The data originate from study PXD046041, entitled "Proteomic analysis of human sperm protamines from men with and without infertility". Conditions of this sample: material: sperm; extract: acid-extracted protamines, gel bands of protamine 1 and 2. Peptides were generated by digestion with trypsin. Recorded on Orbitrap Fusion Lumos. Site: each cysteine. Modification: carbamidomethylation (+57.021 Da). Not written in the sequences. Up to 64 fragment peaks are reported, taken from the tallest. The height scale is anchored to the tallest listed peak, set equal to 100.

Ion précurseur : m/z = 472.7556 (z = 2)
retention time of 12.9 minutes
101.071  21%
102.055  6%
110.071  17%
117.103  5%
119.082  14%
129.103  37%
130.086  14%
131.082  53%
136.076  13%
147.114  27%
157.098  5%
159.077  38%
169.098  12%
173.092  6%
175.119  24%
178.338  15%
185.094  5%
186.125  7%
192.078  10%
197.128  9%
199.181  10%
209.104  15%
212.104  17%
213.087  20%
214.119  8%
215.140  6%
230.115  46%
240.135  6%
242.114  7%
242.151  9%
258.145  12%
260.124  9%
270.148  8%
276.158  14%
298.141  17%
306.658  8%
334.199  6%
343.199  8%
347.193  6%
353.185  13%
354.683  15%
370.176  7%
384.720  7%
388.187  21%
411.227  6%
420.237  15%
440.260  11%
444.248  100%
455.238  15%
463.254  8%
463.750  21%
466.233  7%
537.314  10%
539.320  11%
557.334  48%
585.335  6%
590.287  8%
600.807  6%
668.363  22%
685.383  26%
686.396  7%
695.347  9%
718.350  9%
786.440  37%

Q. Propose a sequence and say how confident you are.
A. SATQLPAEK
Confidence: 0.99
Next best: nothing close

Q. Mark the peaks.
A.
101.071 → imm(Q)
102.055 → imm(E)
129.103 → y1-H2O+
130.086 → y1-NH3+
131.082 → a2+
147.114 → y1+
159.077 → b2+
169.098 → int. PA
173.092 → int. AT
212.104 → int. TQ-H2O
230.115 → int. TQ
242.114 → b3-H2O+
242.151 → int. QL
258.145 → y2-H2O+
260.124 → b3+
276.158 → y2+
298.141 → int. PAE
334.199 → y6-H2O++
343.199 → y6++
347.193 → y3+
370.176 → b4-H2O+
384.720 → y7-H2O++
388.187 → b4+
411.227 → int. LPAE
420.237 → y8-H2O++
444.248 → y4+
463.750 → precursor-H2O++
539.320 → y5-H2O+
557.334 → y5+
668.363 → y6-NH3+
685.383 → y6+
786.440 → y7+

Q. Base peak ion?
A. The ion observed at m/z 444.248 is y4+. It represents the last 4 residues (PAEK), charge 1+.

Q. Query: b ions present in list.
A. b2, b3 and b4.

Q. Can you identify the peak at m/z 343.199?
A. The signal at m/z 343.199 is annotated y6++: the last 6 residues (QLPAEK), charge 2+.

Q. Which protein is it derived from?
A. Testis-specific H1 histone (H1-7, Q75WM6), residues 36 to 44.